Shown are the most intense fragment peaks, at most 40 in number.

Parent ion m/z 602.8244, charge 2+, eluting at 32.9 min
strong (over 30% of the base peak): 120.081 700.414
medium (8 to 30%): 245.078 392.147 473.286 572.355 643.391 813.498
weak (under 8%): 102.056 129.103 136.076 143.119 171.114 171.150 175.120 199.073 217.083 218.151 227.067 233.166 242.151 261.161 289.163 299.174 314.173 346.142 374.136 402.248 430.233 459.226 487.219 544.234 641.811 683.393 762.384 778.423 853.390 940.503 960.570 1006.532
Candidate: EDFLGAVALNR
Reliability: very strong
Not ruled out: -
Theoretical neutral mass: 1203.6248 Da; Precursor error: +7.8 ppm; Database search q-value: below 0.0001
Fragment matches: a1 102.056, immonium F 120.081, internal-LG-CO 143.119, internal-LG 171.114, y1 175.120, a2 217.083, b2-H2O 227.067, internal-FL-CO 233.166, internal-LGA 242.151, b2 245.078, internal-FL 261.161, y2 289.163, internal-ALN 299.174, b3-H2O 374.136, b3 392.147, y3 402.248, y4 473.286, b4-H2O 487.219, y5 572.355, y6 643.391, y7-NH3 683.393, y7 700.414, y8 813.498, y9 960.570

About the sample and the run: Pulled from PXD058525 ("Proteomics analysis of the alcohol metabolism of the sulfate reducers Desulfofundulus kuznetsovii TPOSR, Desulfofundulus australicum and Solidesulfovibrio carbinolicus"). Sample conditions: material: cells; genotype: wild type; treatment: electron donor: methanol; dose: 20 mM; medium: sulfate basal medium with cobalt and vitamin B12; time: mid-exponential phase. The protease here was trypsin. Which instrument and fragmentation? Orbitrap Exploris 480 and HCD.